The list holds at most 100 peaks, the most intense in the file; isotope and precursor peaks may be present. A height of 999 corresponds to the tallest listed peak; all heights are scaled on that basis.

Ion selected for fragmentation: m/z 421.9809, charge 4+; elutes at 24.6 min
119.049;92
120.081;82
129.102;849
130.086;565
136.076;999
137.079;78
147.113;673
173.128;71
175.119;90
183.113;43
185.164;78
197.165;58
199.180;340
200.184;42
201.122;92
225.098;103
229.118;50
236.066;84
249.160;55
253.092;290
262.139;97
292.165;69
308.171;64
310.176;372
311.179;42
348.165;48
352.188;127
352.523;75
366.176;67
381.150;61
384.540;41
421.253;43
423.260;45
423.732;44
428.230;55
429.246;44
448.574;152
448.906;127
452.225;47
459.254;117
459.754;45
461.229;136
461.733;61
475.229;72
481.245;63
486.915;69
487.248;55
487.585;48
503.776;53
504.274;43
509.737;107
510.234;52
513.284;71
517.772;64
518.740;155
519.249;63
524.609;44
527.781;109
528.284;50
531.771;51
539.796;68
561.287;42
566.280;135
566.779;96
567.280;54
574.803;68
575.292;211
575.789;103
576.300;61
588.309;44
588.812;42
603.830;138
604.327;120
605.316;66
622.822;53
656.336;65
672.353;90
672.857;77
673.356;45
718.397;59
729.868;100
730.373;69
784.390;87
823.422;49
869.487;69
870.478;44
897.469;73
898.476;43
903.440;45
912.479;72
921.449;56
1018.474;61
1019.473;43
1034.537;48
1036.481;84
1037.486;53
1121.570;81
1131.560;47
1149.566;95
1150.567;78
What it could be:
- LIDHQVRPSESIYK | almost certain
Chemical formula: C75H121N21O23 | Monoisotopic mass: 1683.8944 Da | Error: +0.0 ppm | Share of listed intensity explained: 58% | Bonds covered: 9 of 13 | Protein: Phosphatidylinositol 4,5-bisphosphate 5-phosphatase INP51 (INP51, P40559) | Neutral mass: 1683.894 Da | Order not shown by the fragments: V6-R7, P8-E10, S11-I12
Peak identities: 147.113: y(1); 310.176: y(2); 823.422: y(7); 539.796: y(9)²⁺; 603.830: y(10)²⁺; 672.353: y(11)²⁺; 448.574: y(11)³⁺; 729.868: y(12)²⁺; 486.915: y(12)³⁺; 524.609: y(13)³⁺; 588.309: b(10)²⁺; 459.254: b(12)³⁺; 129.102: y(1)-H2O; 130.086: y(1)-NH3; 292.165: y(2)-H2O; 622.822: b(11)-H2O²⁺; 199.180: a(2); 173.128: int(SI-CO); 183.113: int(SI-H2O); 201.122: int(SI); 225.098: int(DH-CO); 229.118: int(ID); 253.092: int(DH); 366.176: int(IDH); 381.150: int(DHQ); 136.076: imm Y; 137.079: imm Y M+1; 200.184: a(2) M+1; 311.179: y(2) M+1; 448.906: y(11)³⁺ M+1; 487.248: y(12)³⁺ M+1; 487.585: y(12)³⁺ M+2; 588.812: b(10)²⁺ M+1; 604.327: y(10)²⁺ M+1; 672.857: y(11)²⁺ M+1; 673.356: y(11)²⁺ M+2; 730.373: y(12)²⁺ M+1

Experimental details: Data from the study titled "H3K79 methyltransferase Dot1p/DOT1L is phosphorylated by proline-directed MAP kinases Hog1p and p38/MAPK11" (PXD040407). Sample organism: Saccharomyces cerevisiae. Peptides analysed by nano-LC-MS/MS with HCD on an Orbitrap (Q Exactive). Recorded for this sample: material: purified Dot1p protein (gel band). Proteolysis was carried out with trypsin. Run on Q Exactive HF.